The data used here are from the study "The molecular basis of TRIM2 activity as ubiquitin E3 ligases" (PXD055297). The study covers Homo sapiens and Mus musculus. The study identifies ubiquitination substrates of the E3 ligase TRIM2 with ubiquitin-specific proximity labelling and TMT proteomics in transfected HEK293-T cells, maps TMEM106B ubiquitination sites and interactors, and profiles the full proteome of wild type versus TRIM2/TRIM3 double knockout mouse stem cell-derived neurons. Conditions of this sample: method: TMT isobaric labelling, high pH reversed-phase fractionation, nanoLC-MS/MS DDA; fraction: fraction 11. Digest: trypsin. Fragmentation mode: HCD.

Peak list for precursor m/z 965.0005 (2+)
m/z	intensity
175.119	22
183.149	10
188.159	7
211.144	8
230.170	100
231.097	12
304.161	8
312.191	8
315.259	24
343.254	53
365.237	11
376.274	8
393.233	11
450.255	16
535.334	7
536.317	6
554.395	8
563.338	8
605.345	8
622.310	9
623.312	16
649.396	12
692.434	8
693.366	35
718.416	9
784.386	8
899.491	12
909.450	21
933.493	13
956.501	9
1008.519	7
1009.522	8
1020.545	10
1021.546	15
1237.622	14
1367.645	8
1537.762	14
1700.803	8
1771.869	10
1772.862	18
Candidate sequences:
  [TMT6plex]-YGLSGSDVLDNVAYAR, 90%
Mods: a TMT 6/10/11-plex tag on the N-terminus
Chemical formula: C82[13C]4H134N21[15N]O28
Calculated mass: 1927.9842 Da
Error: +1.1 ppm
Share of listed intensity explained: 42%
Residues the ladder does not order: S4-D7, L9-D10, N11-A15
Ions assigned: y1 175.119; intact tag 230.170; a1 365.237; b1 393.233; b2 450.255; b3 563.338; y6 693.366; b7 909.450; b8 1008.519; b8 M+1 1009.522; y9 1020.545